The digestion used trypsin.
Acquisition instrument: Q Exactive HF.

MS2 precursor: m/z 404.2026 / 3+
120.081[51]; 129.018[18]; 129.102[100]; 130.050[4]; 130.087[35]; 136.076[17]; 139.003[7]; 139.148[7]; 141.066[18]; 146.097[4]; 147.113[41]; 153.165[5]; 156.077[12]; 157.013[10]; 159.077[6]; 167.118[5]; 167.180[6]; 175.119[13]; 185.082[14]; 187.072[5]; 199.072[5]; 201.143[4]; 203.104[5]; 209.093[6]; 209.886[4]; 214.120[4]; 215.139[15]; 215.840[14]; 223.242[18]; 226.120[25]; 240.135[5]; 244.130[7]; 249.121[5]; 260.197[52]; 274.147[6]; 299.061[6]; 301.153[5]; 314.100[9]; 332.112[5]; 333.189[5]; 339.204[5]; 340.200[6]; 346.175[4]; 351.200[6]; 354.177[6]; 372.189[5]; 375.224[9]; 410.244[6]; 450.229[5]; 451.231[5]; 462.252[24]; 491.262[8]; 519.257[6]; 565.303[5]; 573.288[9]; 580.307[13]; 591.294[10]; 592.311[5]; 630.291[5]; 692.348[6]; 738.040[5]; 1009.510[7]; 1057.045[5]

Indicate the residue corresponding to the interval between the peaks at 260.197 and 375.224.
The distance between the peaks is 115.027, which fits the residue mass of aspartate (D), 115.027.

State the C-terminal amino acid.
It is lysine (K).

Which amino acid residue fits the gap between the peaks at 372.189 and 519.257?
Observed difference: 147.068. Matching residue: phenylalanine (F). Residue mass: 147.068.

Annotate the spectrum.
  147.11 y1 +K
  260.20 y2 +L
  375.22 y3 +D
  462.25 y4 +S
  591.29 y5 +E
  692.35 y6 +T
  187.07 b2 +AD
  372.19 b4 +KG
  519.26 b5 +F
  129.10 y1-H2O
  130.09 y1-NH3
  573.29 y5-H2O
  354.18 b4-H2O
  159.08 a2
  491.26 a5
  301.15 int. DKG
  314.10 int. ESD-H2O
  332.11 int. ESD
  120.08 F immonium

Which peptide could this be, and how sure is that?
{"ADKGFTESDLK": "99%"}

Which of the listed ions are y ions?
y1, y2, y3, y4, y5 and y6.

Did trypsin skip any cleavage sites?
Count: 1. Location: after K3.